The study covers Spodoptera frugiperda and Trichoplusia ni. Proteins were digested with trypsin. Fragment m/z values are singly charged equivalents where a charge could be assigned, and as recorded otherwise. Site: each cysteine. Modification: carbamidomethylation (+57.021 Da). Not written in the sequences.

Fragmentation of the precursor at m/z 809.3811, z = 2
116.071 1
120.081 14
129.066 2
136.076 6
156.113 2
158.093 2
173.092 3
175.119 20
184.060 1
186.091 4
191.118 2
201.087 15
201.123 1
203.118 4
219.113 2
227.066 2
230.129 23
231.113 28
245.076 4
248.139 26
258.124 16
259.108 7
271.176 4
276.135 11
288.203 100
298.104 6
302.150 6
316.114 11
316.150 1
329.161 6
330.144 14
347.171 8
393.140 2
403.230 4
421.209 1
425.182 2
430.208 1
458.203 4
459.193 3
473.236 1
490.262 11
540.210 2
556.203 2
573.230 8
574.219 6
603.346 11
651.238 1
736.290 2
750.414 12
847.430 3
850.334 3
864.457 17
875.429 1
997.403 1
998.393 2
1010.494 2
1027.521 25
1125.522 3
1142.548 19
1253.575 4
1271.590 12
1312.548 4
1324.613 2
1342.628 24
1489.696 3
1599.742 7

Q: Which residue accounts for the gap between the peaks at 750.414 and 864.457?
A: Gap 114.043: asparagine (N), residue mass 114.043.

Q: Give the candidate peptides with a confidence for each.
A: QFAEDYNFLSDIR
Confidence: 0.99
Other contenders: none found

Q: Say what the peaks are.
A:
m/z 288.203: y2
m/z 248.139: a2
m/z 1027.521: y8
m/z 1342.628: y11
m/z 175.119: y1
m/z 1142.548: y9
m/z 864.457: y7
m/z 258.124: b2-H2O
m/z 201.087: internal-AE
m/z 120.081: imm. F
m/z 330.144: b3-NH3
m/z 750.414: y6
m/z 1271.590: y10
m/z 316.114: internal-AED
m/z 603.346: y5
m/z 276.135: b2
m/z 490.262: y4
m/z 573.230: b5-H2O
m/z 347.171: b3
m/z 259.108: b2-NH3
m/z 329.161: b3-H2O
m/z 298.104: internal-AED-H2O
m/z 136.076: imm. Y
m/z 574.219: b5-NH3
m/z 458.203: b4-H2O
m/z 271.176: y2-NH3
m/z 403.230: y3
m/z 1312.548: b11-H2O
m/z 1253.575: y10-H2O
m/z 245.076: internal-ED
m/z 847.430: y7-NH3
m/z 850.334: b7-H2O
m/z 1125.522: y9-NH3
m/z 1489.696: y12
m/z 173.092: internal-AE-CO
m/z 998.393: b8-NH3
m/z 158.093: y1-NH3
m/z 219.113: internal-FA
m/z 736.290: b6-H2O
m/z 1324.613: y11-H2O
m/z 425.182: internal-YNF
m/z 191.118: internal-FA-CO
m/z 393.140: internal-DYN
m/z 1010.494: y8-NH3
m/z 227.066: internal-ED-H2O
m/z 540.210: internal-DYNF
m/z 316.150: internal-LSD
m/z 473.236: y4-NH3
m/z 201.123: internal-LS
m/z 997.403: b8-H2O

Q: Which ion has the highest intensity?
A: Ion y2 is the peak at m/z 288.203: the last 2 residues (IR), charge 1+.

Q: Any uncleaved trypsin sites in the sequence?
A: No missed cleavages.

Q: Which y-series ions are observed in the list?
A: y1, y2, y3, y4, y5, y6, y7, y8, y9, y10, y11 and y12.